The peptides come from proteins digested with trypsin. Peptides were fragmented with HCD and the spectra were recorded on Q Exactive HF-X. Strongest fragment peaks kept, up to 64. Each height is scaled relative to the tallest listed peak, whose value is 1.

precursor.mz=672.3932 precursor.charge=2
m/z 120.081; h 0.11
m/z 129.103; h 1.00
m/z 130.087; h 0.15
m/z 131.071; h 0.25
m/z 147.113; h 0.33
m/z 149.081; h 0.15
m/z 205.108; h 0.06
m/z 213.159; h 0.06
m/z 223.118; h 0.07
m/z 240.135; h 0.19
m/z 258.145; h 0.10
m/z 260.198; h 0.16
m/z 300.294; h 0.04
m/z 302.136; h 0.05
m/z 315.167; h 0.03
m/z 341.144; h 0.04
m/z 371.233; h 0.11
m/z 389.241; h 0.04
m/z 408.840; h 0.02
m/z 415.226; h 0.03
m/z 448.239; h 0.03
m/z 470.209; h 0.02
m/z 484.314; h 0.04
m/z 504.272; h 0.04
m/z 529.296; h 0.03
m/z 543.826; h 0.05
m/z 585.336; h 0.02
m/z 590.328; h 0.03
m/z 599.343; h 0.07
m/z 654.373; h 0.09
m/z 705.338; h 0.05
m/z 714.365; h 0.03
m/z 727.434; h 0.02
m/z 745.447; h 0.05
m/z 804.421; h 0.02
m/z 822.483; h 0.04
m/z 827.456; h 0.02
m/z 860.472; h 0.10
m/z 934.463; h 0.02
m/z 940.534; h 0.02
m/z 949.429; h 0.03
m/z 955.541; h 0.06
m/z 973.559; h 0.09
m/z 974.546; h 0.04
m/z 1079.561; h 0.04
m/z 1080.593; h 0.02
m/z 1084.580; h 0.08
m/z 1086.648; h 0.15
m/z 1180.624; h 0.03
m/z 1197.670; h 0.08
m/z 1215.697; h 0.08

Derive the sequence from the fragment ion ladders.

The precursor, m/z 672.3932 with charge state 2+, has neutral mass 1342.772 Da.

y fragments, read from the C-terminus, starting with one water and one proton (19.018):
y1 147.113: +128.095 = K
y2 260.198: +113.085 = L/I
y3 389.241: +129.043 = E
y4 504.272: +115.031 = D
y6 745.447: +241.175 = tentatively K + L/I, order unknown
y7 860.472: +115.025 = D
y8 973.559: +113.087 = L/I
y9 1086.648: +113.089 = L/I
y10 1215.697: +129.049 = E
Between the last y ion and the whole peptide (MH+): 128.08 = K

b ladder from the N-terminus, baseline proton = 1.007:
b2 258.145: +257.138 = tentatively E + K, or R + T, order unknown
b3 371.233: +113.088 = L/I
b4 484.314: +113.081 = L/I
b5 599.343: +115.029 = D
b6 727.434: +128.091 = K
b8 955.541: +228.107 = tentatively D + L/I, or E + V, or M + P, order unknown
b9 1084.580: +129.039 = E
b10 1197.670: +113.090 = L/I
Last b -> MH+ - H2O (whole peptide): 128.10 = K

Joining the ladders at b 727.434 and y 504.272: 113.08 = L/I

Calculated mass 1342.771 Da; matched peptide KELLDKLDELK. The steps do not tell L from I, so the letters chosen there are not shown by the ladders.

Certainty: high, 99%
Fragment ions: 129.103 is y1-H2O+, 130.087 is y1-NH3+, 147.113 is y1+, 240.135 is b2-H2O+, 258.145 is b2+, 260.198 is y2+, 371.233 is b3+, 389.241 is y3+, 484.314 is b4+, 504.272 is y4+, 543.826 is y9++, 590.328 is b10-H2O++, 599.343 is b5+, 727.434 is b6+, 745.447 is y6+, 860.472 is y7+, 955.541 is b8+, 973.559 is y8+, 1084.580 is b9+, 1086.648 is y9+, 1197.670 is b10+, 1215.697 is y10+